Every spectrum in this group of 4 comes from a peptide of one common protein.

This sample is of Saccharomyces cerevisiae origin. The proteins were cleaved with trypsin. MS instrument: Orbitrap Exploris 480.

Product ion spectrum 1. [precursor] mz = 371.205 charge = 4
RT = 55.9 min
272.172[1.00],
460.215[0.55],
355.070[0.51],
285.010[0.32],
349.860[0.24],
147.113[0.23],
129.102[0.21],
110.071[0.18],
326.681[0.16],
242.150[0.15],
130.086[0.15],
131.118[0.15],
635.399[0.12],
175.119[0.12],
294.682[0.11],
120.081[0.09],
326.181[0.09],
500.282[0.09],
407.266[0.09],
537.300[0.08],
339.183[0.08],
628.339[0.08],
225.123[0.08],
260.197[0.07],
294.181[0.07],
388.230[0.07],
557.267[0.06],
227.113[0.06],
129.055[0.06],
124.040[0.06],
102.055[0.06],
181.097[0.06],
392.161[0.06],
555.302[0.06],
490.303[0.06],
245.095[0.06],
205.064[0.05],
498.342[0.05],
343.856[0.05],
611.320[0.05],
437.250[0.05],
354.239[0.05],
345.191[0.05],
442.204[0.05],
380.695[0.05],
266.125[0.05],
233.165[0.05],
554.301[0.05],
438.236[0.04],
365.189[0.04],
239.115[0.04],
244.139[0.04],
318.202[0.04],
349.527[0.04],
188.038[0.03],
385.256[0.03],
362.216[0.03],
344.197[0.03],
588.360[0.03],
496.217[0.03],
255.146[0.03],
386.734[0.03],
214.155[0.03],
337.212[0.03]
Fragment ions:
102.055: immonium E
110.071: immonium H
175.119: y1
255.146: y2-17
266.125: b2
272.172: y2
318.202: y5(2+)
385.256: y3
386.734: y6(2+)
496.217: b4
498.342: y4
635.399: y5
Peptide: HQTELTHHLLPR
Estimated confidence: almost certain
Alternatives: nothing close

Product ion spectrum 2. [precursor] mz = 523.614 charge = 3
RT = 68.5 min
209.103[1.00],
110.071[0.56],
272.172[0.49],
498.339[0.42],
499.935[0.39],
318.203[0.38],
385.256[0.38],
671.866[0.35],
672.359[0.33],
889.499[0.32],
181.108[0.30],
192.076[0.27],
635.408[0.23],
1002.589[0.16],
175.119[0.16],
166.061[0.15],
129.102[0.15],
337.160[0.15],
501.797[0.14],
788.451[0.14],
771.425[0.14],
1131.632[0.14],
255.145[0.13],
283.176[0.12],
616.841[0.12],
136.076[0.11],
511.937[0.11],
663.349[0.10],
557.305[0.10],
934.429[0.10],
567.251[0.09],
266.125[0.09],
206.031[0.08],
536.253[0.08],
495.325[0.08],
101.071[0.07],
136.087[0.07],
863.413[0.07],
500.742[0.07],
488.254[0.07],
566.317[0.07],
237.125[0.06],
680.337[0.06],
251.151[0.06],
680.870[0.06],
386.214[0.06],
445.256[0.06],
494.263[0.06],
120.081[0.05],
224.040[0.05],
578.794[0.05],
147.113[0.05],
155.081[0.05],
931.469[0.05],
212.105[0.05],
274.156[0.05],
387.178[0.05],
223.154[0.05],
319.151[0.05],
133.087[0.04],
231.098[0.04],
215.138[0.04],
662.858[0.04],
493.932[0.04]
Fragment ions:
101.071: immonium Q
110.071: immonium H
175.119: y1
181.108: a2
209.103: b2
215.138: int LT
223.154: int HL-28
231.098: int TE
251.151: int HL
255.145: y2-17
266.125: int HQ
272.172: y2
318.203: y5(2+)
319.151: b3-18
337.160: b3
385.256: y3
386.214: y6-17(2+)
445.256: y7(2+)
498.339: y4
499.935: y12(3+)
501.797: y8(2+)
536.253: b9(2+)
557.305: y9-18(2+)
566.317: y9(2+)
567.251: b5
616.841: y10(2+)
671.866: y11-18(2+)
672.359: y11-17(2+)
680.337: b6
680.870: y11(2+)
771.425: y6-17
788.451: y6
889.499: y7
934.429: b8
1002.589: y8
1131.632: y9
Peptide: AHQTELTH[Oxidation]HLLPR
Estimated confidence: highly likely
Alternatives: nothing close

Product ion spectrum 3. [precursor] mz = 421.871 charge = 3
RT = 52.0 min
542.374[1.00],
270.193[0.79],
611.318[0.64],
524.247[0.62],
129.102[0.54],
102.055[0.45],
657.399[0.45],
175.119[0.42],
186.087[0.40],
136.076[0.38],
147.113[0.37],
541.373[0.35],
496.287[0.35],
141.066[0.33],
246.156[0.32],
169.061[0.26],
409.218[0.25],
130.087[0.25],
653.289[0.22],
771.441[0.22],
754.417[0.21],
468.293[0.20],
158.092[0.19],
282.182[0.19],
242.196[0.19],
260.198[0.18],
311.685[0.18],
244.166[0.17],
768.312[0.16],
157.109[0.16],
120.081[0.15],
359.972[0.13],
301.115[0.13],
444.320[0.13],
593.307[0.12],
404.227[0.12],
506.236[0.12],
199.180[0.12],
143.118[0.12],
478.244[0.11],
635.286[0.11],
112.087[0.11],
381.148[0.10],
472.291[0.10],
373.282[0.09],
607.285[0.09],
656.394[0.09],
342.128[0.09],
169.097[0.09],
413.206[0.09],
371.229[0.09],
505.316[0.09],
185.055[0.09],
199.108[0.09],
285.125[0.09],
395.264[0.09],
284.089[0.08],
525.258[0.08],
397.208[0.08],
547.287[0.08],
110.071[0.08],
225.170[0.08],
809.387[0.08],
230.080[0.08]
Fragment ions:
102.055: immonium E
112.087: immonium R-17
136.076: immonium Y
157.109: y1-18
158.092: y1-17
175.119: y1
242.196: a2
246.156: y2
270.193: b2
342.128: int PED
409.218: y3
468.293: a4
496.287: b4
506.236: y4-18
524.247: y4
593.307: b5-18
611.318: b5
653.289: y5
768.312: y6
Peptide: RLPEDES[Formyl]YAR
Estimated confidence: highly likely
Alternatives: nothing close

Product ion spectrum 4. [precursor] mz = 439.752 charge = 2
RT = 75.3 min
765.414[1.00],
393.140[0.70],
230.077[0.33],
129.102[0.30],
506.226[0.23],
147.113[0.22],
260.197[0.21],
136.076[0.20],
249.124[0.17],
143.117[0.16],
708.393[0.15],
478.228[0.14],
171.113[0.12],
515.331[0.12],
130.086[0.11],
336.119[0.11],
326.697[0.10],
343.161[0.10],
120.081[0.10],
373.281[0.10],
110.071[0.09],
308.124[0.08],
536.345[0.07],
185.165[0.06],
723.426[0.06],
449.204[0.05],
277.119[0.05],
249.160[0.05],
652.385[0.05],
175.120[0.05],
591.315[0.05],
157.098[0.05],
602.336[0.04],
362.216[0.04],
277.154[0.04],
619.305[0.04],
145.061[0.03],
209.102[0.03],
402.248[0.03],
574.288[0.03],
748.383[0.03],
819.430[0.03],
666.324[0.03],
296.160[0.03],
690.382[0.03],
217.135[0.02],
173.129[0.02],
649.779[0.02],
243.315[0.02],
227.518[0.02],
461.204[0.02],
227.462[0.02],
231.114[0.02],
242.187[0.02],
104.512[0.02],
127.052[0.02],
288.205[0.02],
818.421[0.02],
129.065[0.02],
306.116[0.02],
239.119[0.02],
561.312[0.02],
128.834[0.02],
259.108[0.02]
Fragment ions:
129.102: y1-18
130.086: y1-17
136.076: immonium Y
143.117: a2
147.113: y1
171.113: b2
230.077: int GD[Carbamidomethyl]
242.187: y2-18
249.160: int YI-28
260.197: y2
277.154: int YI
308.124: int D[Carbamidomethyl]Y-28
336.119: int D[Carbamidomethyl]Y
343.161: b3
373.281: y3
393.140: int GD[Carbamidomethyl]Y
449.204: int D[Carbamidomethyl]YI
478.228: a4
506.226: b4
536.345: y4
591.315: a5
619.305: b5
690.382: y5-18
708.393: y5
748.383: y6-17
765.414: y6
Peptide: IGD[Carbamidomethyl]YILK
Estimated confidence: highly likely
Alternatives: nothing close

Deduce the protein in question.
Cytochrome b-c1 complex subunit 7, mitochondrial (QCR7, P00128).

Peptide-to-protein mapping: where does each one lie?
IGDYILK (11-17), RLPEDESYAR (62-71), AHQTELTHHLLPR (78-90), HQTELTHHLLPR (79-90).

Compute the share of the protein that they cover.
Residues covered: 30; residues in the protein: 127; coverage: 24%.